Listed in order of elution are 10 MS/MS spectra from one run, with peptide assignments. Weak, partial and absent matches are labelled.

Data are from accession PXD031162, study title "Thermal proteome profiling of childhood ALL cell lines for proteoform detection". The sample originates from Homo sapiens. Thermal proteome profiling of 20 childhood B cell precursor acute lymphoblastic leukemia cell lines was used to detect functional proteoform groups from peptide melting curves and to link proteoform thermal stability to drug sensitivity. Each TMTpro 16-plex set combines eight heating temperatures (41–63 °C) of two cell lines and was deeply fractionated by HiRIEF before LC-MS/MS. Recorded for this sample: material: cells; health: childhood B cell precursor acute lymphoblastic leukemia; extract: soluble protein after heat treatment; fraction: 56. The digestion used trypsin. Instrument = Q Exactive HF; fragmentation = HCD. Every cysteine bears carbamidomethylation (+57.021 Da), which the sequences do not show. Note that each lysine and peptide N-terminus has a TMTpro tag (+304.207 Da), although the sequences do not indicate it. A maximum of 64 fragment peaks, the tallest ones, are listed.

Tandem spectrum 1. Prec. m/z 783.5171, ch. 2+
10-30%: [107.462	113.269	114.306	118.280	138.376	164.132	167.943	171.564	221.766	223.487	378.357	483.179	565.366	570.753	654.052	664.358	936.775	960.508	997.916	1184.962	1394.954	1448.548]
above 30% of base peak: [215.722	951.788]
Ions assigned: none made
Top candidate: unassigned

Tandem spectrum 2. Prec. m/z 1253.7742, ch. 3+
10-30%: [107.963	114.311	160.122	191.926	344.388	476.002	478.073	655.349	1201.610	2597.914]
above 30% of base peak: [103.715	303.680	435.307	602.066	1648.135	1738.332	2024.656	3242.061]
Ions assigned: none made
Top candidate: unknown

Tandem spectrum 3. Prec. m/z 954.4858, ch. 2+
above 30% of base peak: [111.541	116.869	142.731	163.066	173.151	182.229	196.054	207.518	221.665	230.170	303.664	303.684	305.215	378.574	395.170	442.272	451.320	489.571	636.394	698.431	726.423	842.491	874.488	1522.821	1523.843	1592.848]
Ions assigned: none made
Top candidate: unknown

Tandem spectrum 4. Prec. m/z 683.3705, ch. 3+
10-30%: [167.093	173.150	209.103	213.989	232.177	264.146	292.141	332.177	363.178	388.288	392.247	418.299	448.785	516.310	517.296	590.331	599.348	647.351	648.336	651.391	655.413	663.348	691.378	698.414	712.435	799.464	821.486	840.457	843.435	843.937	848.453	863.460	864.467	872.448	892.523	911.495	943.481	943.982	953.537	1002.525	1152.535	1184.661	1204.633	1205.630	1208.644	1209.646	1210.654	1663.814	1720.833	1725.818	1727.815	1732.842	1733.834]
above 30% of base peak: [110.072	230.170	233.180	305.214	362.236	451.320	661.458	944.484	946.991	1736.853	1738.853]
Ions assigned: none made
Top candidate: unassigned

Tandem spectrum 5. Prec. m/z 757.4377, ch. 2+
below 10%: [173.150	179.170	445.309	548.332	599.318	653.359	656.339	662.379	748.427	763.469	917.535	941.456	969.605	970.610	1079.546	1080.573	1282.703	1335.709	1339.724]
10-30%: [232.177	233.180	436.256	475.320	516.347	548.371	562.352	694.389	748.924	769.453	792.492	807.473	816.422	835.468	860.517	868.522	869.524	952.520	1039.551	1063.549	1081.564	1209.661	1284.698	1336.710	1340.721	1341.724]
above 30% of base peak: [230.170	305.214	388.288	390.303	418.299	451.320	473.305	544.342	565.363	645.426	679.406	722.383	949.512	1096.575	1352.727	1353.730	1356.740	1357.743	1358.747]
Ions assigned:
- y1+, 451.320
- y2+, 548.371
- y3+, 679.406
- y6+, 1039.551
- y7+, 1096.575
- b1+, 418.299
- b2+, 475.320
- b4+, 748.427
- b5+, 835.468
- b7+, 1063.549
- y3-NH3+, 662.379
- y7-NH3+, 1079.546
- a1+, 390.303
- a5+, 807.473
- precursor-NH3++, 748.924
- cleaved tag, 305.214
Top candidate: LGICSMPK
How sure: 0.70
Lower-ranked matches: something else (0.30)

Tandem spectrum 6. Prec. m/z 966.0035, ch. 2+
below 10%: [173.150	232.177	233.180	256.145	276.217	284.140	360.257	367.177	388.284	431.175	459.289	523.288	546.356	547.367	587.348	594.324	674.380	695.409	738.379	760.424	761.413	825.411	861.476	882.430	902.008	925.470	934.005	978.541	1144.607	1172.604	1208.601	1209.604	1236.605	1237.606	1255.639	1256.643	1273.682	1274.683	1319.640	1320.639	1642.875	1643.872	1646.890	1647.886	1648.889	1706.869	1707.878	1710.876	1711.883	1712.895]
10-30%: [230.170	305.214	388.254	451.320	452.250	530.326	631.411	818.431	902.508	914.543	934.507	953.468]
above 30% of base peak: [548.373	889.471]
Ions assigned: none made
Top candidate: not identified

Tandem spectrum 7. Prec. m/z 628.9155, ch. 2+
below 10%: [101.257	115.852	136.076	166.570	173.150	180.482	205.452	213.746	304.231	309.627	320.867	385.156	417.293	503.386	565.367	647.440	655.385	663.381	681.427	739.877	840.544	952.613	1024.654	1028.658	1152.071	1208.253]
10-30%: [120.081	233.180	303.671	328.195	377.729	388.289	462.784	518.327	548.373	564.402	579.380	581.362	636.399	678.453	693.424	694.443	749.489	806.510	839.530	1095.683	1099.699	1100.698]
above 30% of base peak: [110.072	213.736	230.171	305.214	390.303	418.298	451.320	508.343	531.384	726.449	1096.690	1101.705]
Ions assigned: none made
Top candidate: unassigned

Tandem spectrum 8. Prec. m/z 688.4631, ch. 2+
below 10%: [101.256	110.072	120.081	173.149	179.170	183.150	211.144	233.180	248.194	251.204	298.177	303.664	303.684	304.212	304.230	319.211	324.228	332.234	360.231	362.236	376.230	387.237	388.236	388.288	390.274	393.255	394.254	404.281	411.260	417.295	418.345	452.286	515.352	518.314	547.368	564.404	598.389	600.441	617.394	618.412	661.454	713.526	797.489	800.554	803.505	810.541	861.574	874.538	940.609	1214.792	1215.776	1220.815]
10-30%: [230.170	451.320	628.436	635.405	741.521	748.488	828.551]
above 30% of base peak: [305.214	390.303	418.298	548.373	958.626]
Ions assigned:
- y1+, 451.320
- y2+, 548.373
- y3+, 635.405
- y4+, 748.488
- y5+, 861.574
- y6+, 958.626
- b1+, 418.298
- b2+, 515.352
- b3+, 628.436
- b4+, 741.521
- b5+, 828.551
- y3-H2O+, 617.394
- y6-H2O+, 940.609
- b5-H2O+, 810.541
- a1+, 390.303
- a3+, 600.441
- a4+, 713.526
- a5+, 800.554
- internal PL-CO, 183.150
- internal PL, 211.144
- internal LSP, 298.177
- internal PLL, 324.228
- internal PLLS, 411.260
- cleaved tag, 305.214
Top candidate: LPLLSPK
How sure: 0.90
Lower-ranked matches: none in contention
Modifications: only the fixed ones; Calculated mass: 1374.9096 Da; Protein's organism: Homo sapiens

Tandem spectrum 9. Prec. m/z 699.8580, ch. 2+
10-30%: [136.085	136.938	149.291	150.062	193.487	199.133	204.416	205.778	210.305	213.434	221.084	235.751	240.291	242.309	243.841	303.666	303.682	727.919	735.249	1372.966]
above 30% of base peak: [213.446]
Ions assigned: none made
Top candidate: unassigned

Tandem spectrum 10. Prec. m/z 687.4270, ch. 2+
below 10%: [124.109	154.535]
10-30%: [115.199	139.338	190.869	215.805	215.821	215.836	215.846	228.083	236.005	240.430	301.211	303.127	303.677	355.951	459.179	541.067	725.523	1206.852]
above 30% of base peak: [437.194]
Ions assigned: none made
Top candidate: unknown